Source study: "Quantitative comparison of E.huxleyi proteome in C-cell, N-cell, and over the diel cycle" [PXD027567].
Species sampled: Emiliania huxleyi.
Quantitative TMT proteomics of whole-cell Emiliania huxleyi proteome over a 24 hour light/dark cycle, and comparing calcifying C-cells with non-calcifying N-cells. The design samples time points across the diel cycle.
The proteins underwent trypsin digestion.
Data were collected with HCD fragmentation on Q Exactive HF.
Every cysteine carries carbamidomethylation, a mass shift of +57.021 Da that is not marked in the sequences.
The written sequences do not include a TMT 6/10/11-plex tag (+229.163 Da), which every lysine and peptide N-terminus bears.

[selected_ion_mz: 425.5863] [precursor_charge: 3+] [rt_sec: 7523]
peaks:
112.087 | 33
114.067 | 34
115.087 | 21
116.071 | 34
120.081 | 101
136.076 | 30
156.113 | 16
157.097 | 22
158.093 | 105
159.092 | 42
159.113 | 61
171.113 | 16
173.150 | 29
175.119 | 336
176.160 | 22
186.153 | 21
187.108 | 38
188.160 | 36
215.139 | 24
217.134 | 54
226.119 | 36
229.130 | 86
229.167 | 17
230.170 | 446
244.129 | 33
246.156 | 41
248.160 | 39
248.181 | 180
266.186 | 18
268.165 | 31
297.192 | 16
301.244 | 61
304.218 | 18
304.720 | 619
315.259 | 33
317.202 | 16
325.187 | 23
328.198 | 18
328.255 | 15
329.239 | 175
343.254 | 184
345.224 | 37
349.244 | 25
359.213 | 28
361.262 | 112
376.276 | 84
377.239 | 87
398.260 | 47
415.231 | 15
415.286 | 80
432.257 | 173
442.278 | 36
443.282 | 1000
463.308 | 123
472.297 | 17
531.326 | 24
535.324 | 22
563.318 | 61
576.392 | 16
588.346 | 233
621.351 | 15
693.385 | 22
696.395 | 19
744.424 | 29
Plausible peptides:
#1 VNPFGVSVAR - very high
Elemental formula: C55[13C]4H96N15[15N]O15; Precursor mass error: +2.0 ppm; Share of listed intensity explained: 58%; Cleavages seen: 8 of 9; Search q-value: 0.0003; Precursor neutral mass: 1273.737 Da; Order not shown by the fragments: P3-F4
Identified fragments: immonium R-NH3 at 112.087, immonium F at 120.081, int(GV) at 157.097, y1-NH3 at 158.093, int(VS-CO) at 159.113, int(VA) at 171.113, y1 at 175.119, int(VS) at 187.108, int(GVS-H2O) at 226.119, y2-NH3 at 229.130, whole tag at 230.170, int(GVS) at 244.129, y2 at 246.156, a1 at 301.244, y3-NH3 at 328.198, b1 at 329.239, y3 at 345.224, y4-NH3 at 415.231, a2 at 415.286, y4 at 432.257, b2 at 443.282, y5 at 531.326, y6 at 588.346, b5 at 744.424